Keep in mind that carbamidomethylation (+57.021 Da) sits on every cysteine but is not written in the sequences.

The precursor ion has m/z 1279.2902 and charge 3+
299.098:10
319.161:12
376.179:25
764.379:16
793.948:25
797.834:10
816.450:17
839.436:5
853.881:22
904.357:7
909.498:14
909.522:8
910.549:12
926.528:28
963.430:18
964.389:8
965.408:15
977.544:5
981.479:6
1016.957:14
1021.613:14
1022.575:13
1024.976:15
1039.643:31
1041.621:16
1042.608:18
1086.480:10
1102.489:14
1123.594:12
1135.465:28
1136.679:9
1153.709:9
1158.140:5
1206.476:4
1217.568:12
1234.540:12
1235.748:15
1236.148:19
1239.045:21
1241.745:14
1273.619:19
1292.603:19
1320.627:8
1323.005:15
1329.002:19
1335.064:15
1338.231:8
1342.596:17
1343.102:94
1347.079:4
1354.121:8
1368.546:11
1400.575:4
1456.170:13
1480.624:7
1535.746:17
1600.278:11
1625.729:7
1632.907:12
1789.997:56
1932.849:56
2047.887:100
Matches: {"LSLTGNNLLLITDYTGVDPELNISGSGDPNDNFGGDK": 0.90}
Formula: C165H259N43O62
Monoisotopic mass: 3834.8436 Da
Precursor error: +1.4 ppm
Share of listed intensity explained: 38%
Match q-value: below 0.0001
Labelled peaks:
299.098:10 none
319.161:12 y3
376.179:25 y4
764.379:16 none
793.948:25 none
797.834:10 none
816.450:17 none
839.436:5 none
853.881:22 y17 2+
904.357:7 none
909.498:14 b9-NH3
909.522:8 none
910.549:12 none
926.528:28 b9
963.430:18 y9
964.389:8 none
965.408:15 none
977.544:5 none
981.479:6 none
1016.957:14 none
1021.613:14 b10-H2O
1022.575:13 b10-NH3
1024.976:15 none
1039.643:31 none
1041.621:16 none
1042.608:18 none
1086.480:10 none
1102.489:14 y22 2+
1123.594:12 none
1135.465:28 y11
1136.679:9 none
1153.709:9 none
1158.140:5 none
1206.476:4 none
1217.568:12 none
1234.540:12 y24 2+
1235.748:15 b12-H2O
1236.148:19 none
1239.045:21 none
1241.745:14 none
1273.619:19 prec-NH3 3+
1292.603:19 none
1320.627:8 none
1323.005:15 none
1329.002:19 none
1335.064:15 none
1338.231:8 none
1342.596:17 y26 2+
1343.102:94 none
1347.079:4 none
1354.121:8 none
1368.546:11 none
1400.575:4 none
1456.170:13 none
1480.624:7 none
1535.746:17 none
1600.278:11 none
1625.729:7 none
1632.907:12 b15
1789.997:56 none
1932.849:56 y19
2047.887:100 y20

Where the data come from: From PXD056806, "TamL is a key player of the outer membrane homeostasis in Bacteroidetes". Sample from Flavobacterium johnsoniae. The study asks what the TamA-like lipoprotein TamL does in the Bacteroidota Flavobacterium johnsoniae, using an IPTG-controlled TamL depletion strain. Cells were grown with IPTG (TamL expressed) or without it (TamL depleted), and outer membrane fractions and outer membrane vesicles were compared by label-free proteomics, with lipidomics and pull-downs as further analyses. enzyme=trypsin. Which instrument? timsTOF Pro.